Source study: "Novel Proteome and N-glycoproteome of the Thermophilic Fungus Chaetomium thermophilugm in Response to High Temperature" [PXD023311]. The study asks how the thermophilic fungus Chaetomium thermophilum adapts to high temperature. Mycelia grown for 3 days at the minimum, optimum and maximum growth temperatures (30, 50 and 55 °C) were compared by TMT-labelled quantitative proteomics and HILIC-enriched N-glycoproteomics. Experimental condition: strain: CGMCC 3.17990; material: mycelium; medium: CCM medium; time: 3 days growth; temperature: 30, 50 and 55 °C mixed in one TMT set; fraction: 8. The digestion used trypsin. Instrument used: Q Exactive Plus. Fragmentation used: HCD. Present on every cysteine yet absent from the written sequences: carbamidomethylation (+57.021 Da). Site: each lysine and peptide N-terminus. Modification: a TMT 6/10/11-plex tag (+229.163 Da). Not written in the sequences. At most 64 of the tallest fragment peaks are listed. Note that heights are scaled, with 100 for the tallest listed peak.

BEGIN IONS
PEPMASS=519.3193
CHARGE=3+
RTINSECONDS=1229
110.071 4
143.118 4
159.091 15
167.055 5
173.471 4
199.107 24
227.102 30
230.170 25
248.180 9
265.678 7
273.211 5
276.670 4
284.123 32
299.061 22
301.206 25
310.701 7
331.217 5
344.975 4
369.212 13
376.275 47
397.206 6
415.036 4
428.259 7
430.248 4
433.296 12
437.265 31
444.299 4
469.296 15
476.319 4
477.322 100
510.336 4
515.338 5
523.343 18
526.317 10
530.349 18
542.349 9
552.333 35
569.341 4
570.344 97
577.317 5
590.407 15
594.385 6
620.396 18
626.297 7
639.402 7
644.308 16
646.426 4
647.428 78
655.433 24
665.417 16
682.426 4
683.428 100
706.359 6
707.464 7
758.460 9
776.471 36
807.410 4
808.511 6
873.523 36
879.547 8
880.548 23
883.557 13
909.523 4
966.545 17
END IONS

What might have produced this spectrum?
APATLPEGITK
P(correct): 99%

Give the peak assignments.
199.11 internal PE-CO; 227.10 internal PE; 230.17 intact tag; 273.21 a1; 284.12 internal PEG; 301.21 b1; 376.28 y1; 397.21 internal LPEG; 428.26 y6-H2O++; 437.27 y6++; 469.30 b3; 477.32 y2; 542.35 a4; 552.33 b4-H2O; 570.34 b4; 590.41 y3; 647.43 y4; 655.43 a5; 665.42 b5-H2O; 683.43 b5; 758.46 y5-H2O; 776.47 y5; 873.52 y6; 909.52 b7; 966.55 b8
Probable second peptide in the scan: AEFETAQNLENAPGK (4+), giving 430.25 b2; 433.30 y2; 530.35 y3; 577.32 b3; 706.36 b4; 807.41 b5